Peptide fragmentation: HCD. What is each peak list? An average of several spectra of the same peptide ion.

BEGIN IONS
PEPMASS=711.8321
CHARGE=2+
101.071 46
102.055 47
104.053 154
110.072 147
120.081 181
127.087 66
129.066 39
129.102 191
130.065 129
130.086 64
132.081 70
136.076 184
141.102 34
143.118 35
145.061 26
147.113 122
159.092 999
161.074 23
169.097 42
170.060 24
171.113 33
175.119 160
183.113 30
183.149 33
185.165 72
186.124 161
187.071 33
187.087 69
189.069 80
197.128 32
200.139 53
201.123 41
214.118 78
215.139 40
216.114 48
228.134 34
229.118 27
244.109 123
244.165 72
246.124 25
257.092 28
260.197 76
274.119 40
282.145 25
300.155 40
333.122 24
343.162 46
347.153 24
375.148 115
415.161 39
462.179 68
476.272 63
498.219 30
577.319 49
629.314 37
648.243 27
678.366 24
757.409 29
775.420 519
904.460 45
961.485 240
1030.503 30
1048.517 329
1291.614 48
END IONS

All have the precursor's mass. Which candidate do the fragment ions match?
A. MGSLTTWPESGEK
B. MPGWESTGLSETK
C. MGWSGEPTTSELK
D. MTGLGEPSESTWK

Option C.

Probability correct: 99%
Peak identities: 159.09 = immonium W, 775.42 = y7, 1048.52 = y10, 961.49 = y9, 129.10 = y1-H2O, 104.05 = immonium M, 244.11 = int GW, 147.11 = y1, 375.15 = b3, 189.07 = b2, 260.20 = y2, 462.18 = b4, 130.09 = y1-NH3, 476.27 = y4, 577.32 = y5, 1291.61 = y12, 216.11 = int GW-CO, 102.06 = immonium E, 904.46 = y8, 300.16 = int PTT, 274.12 = int WS, 629.31 = int PTTSEL, 187.07 = int GE, 1030.50 = y10-H2O, 757.41 = y7-H2O, 648.24 = b6, 145.06 = int SG, 282.15 = int PTT-H2O, 246.12 = int WS-CO, 347.15 = a3, 678.37 = y6, 161.07 = a2